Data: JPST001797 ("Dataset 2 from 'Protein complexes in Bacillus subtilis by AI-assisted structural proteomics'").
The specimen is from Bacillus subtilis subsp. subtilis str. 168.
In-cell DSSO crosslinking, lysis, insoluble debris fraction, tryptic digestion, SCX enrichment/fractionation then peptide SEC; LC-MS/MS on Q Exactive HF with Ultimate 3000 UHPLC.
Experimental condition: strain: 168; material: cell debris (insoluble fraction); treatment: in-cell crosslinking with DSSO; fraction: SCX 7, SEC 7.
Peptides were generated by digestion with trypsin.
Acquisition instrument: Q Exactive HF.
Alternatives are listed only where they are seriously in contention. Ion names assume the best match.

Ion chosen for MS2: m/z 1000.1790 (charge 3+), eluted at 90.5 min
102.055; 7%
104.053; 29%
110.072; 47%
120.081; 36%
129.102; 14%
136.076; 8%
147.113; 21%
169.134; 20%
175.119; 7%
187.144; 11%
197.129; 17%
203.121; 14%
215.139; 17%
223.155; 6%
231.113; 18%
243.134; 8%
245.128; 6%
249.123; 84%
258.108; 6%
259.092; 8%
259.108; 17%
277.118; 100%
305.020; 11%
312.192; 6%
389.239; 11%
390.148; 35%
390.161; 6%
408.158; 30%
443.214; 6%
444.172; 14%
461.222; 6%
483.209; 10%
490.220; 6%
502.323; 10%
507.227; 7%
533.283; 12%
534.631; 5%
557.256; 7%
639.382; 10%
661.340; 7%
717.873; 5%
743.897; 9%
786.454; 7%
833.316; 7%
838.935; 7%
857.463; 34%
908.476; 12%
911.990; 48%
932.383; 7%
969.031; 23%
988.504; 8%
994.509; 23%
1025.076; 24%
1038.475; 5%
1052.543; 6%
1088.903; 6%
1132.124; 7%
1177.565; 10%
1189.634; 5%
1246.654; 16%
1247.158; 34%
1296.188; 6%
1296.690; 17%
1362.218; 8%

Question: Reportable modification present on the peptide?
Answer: No, none.

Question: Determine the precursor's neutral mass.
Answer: Take the m/z, subtract 1.00728, multiply what remains by 3, and you get 2997.515 Da.

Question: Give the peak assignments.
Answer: 147.113 y1, 389.239 y3, 502.323 y4, 639.382 y5, 786.454 y6, 911.990 y15 2+, 1025.076 y17 2+, 1132.124 y19 2+, 1189.634 y20 2+, 1246.654 y21 2+, 1296.188 y22 2+, 277.118 b2, 408.158 b3, 507.227 b4, 129.102 y1-H2O, 259.108 b2-H2O, 390.148 b3-H2O, 833.316 b7-H2O, 932.383 b8-H2O, 102.055 a1, 249.123 a2, 994.509 precursor-NH3 3+, 215.139 int(LE-CO), 243.134 int(LE), 259.092 int(EE), 443.214 int(DDVL), 444.172 int(VNDD), 104.053 imm(M), 110.072 imm(H), 120.081 imm(F), 1247.158 y21 2+ iso1, 1296.690 y22 2+ iso1

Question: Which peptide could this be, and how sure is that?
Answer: EFMVNDDVLIPRPETEEVVFHLLEK [0.99]

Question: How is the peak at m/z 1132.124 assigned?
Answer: m/z 1132.124 is labelled y19 2+, which refers to the last 19 residues (DVLIPRPETEEVVFHLLEK), charge 2+.

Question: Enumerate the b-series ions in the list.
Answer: b2, b3 and b4.

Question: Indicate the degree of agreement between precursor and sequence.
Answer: m/z (calc) = 1000.1792; error = -0.2 ppm.

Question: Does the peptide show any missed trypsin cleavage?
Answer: The peptide contains none.